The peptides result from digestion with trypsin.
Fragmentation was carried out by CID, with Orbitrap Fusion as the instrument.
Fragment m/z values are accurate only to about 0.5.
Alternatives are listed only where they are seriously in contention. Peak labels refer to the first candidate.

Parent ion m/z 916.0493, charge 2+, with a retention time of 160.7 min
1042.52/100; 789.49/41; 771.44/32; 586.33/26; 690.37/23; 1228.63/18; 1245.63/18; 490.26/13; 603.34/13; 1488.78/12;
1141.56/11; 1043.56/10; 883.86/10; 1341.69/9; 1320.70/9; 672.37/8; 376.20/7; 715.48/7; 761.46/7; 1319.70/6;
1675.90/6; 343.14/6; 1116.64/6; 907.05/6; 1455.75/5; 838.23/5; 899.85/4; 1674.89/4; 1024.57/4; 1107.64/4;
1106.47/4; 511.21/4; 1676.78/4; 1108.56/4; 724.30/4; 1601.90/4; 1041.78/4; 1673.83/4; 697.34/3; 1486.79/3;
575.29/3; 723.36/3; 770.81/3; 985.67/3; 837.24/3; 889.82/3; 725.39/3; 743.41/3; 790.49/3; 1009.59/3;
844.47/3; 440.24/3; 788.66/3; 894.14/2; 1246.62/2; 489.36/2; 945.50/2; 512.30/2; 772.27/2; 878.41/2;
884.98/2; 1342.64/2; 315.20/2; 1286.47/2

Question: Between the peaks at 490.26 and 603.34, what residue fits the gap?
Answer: The gap amounts to 113.08; the matching residue is leucine or isoleucine (L/I) at residue mass 113.08.

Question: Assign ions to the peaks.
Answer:
| m/z | ion |
|---|---|
| 315.20 | a_1 |
| 343.14 | b_1 |
| 376.20 | y_1 |
| 489.36 | y_2 |
| 490.26 | b_2 |
| 575.29 | a_3 |
| 586.33 | y_3 |
| 603.34 | b_3 |
| 672.37 | b_4-H2O |
| 690.37 | b_4 |
| 697.34 | y_4-H2O |
| 715.48 | y_4 |
| 761.46 | a_5 |
| 771.44 | b_5-H2O |
| 772.27 | b_5-H2O iso1 |
| 789.49 | b_5 |
| 790.49 | b_5 iso1 |
| 844.47 | y_5 |
| 907.05 | prec-H2O(2+) |
| 945.50 | y_6 |
| 1024.57 | y_7-H2O |
| 1042.52 | y_7 |
| 1043.56 | y_7 iso1 |
| 1116.64 | b_8 |
| 1141.56 | y_8 |
| 1228.63 | y_9 |
| 1245.63 | b_9 |
| 1246.62 | b_9 iso1 |
| 1341.69 | y_10 |
| 1342.64 | b_10 |
| 1455.75 | b_11 |
| 1488.78 | y_11 |

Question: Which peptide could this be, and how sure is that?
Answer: (tmt)-LFLSVPTEEPLK(tmt)
Match probability: 0.99
Not ruled out: none

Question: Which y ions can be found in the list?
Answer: y1, y2, y3, y4, y5, y6, y7, y8, y9, y10 and y11.

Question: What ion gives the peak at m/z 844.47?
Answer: m/z 844.47 is labelled y_5, which refers to the last 5 residues (EEPLK), charge 1+.

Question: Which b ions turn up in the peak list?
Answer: b1, b2, b3, b4, b5, b8, b9, b10 and b11.

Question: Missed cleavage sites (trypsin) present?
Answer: No missed cleavages.